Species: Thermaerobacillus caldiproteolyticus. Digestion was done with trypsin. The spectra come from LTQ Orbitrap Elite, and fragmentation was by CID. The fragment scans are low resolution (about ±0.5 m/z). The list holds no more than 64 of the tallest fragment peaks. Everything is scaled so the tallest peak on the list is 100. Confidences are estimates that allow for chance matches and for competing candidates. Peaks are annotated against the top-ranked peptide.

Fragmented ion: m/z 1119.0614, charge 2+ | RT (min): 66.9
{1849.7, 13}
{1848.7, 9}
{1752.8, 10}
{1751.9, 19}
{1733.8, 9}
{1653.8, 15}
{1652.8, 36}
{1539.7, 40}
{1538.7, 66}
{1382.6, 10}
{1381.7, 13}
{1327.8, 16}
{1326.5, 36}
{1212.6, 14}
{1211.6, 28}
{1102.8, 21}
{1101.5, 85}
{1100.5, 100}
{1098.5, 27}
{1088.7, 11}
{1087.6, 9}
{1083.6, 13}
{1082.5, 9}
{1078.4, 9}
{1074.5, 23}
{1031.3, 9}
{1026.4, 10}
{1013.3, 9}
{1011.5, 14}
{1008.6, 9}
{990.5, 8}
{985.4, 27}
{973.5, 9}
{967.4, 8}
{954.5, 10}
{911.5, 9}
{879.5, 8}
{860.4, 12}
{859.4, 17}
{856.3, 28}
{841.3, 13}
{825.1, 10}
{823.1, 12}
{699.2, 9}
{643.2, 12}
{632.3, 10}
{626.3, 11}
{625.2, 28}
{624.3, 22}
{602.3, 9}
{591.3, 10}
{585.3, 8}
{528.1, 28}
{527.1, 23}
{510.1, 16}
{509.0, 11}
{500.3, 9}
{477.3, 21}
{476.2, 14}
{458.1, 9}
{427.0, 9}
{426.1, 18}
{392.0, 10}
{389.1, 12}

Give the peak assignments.
y3 +TLR 389.1; y6 +GAD 632.3; y8 +SH 856.3; y9 +E 985.4; y10 +I 1098.5; y11 +I 1211.6; y12 +D 1326.5; y14 +PD 1538.7; y15 +N 1652.8; y16 +V 1751.9; y19²⁺ +GNV 1011.5; b6 585.3; b7 +N 699.2; b9 +PD 911.5; b10 +D 1026.4; b13 +IIE 1381.7; b17 1733.8; b18 +D 1848.7; y9-H2O 967.4; a5 458.1; y11 M+1 1212.6; b13 M+1 1382.6; y14 M+1 1539.7; y15 M+1 1653.8; y16 M+1 1752.8; b18 M+1 1849.7

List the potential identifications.
#1 SKGNVVNPDDIIESHGADTLR (prob. 0.99)

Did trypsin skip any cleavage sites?
The sequence shows 1: after K2.

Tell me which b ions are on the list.
b6, b7, b9, b10, b13, b17 and b18.